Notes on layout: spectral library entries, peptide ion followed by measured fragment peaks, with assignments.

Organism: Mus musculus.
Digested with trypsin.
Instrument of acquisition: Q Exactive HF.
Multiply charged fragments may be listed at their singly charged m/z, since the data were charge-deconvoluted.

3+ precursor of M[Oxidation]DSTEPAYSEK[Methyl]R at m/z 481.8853
141.103 12 int(PA-CO)
143.118 10
153.066 11
159.119 20 y2++
169.098 22 int(PA)
171.077 47
173.129 34
175.119 47 y1
199.072 43 b2-CH4SO
203.103 16 int(TE-CO)
217.065 53
217.082 17 int(SE)
231.098 19 int(TE)
263.070 63 b2
268.093 28
286.104 34 b3-CH4SO
296.088 21
300.120 12
317.230 82 y2
324.082 13
358.191 20
423.728 10 y7-H2O++
446.274 11 y3
448.545 22
460.235 31
497.254 22 y8++
497.757 24 y8++ isotope
516.195 26 b5-CH4SO
533.305 98 y4
534.234 11
573.787 19
618.323 14
640.303 15
696.368 141 y5
767.404 81 y6
864.459 999 y7
975.491 178 y8-H2O
1094.549 102 y9
1181.579 163 y10
1262.600 13
1288.584 14
1296.606 78 y11
1306.594 137
Confidence: strong

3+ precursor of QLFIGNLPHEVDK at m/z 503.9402
147.102 12
147.113 95 y1
155.045 17
171.113 13
172.071 102
173.129 29
175.087 12
175.119 83
177.112 73
183.113 14
188.104 12
196.144 111
197.128 144
199.180 428
200.140 19
201.123 27
214.155 136 a2
216.097 25
217.097 20
221.128 118
224.139 66 b2-H2O
225.123 14 b2-NH3
227.175 113
228.134 14
229.118 47
229.154 29
233.165 203
234.145 60
235.108 212
235.119 78
240.134 14
242.150 65 b2
262.139 56 y2
263.103 55
285.156 94 int(IGN)
299.148 15
304.161 14
341.217 14
347.229 11
355.107 11
364.161 57 int(PHE)
371.207 54 b3-H2O
371.228 18
372.191 21 b3-NH3
381.201 30
389.219 23 b3
416.261 21
417.246 74
419.228 14 y7++
454.230 26
463.231 33 int(PHEV)
472.240 19 y4-H2O
476.248 16 y8++
487.311 12
490.249 49 y4
494.297 20
496.245 34 y9-NH3++
528.286 12
541.315 23 b5-H2O
545.303 134
564.316 107
566.802 12
573.326 13
578.255 105 int(PHEVD)
627.312 87 y5
635.334 22
655.356 183 b6-H2O
658.387 37
664.349 13
665.362 201
673.847 15 b12-NH3++
695.797 18
724.362 754 y6
743.385 17
745.353 21
745.419 247
759.404 54
761.394 48
762.386 109
768.439 27 b7-H2O
779.404 999
837.447 25 y7
845.008 12
892.488 30
893.491 49
922.519 12
960.847 12
1008.512 525 y9
1015.593 12
1019.058 13
1121.595 93 y10
1167.233 15
1437.933 14
1446.849 14
1491.795 183
1516.596 13
Confidence: very strong

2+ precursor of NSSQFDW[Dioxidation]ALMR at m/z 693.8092
147.112 60
157.061 73
159.113 33
173.129 81
173.732 26
174.087 80 a2
175.119 98 y1
184.072 35 b2-H2O
185.165 126
199.180 65
202.082 239 b2
210.576 29
216.098 68 int(SQ)
228.364 35
240.480 29
242.113 47
271.104 64 b3-H2O
278.113 250
306.160 100 y2
307.928 33
314.137 39
341.923 35
353.936 35
358.994 41
419.243 41 y3
419.890 36
490.281 105 y4
515.785 174
540.750 50 y8-H2O++
548.541 43
557.252 40
708.352 98 y5
729.741 51
757.480 105
776.719 47
823.378 630 y6
970.445 999 y7
1098.503 182 y8
1109.595 173
1135.819 65
1182.435 50
1185.540 281 y9
1213.089 47
Confidence: strong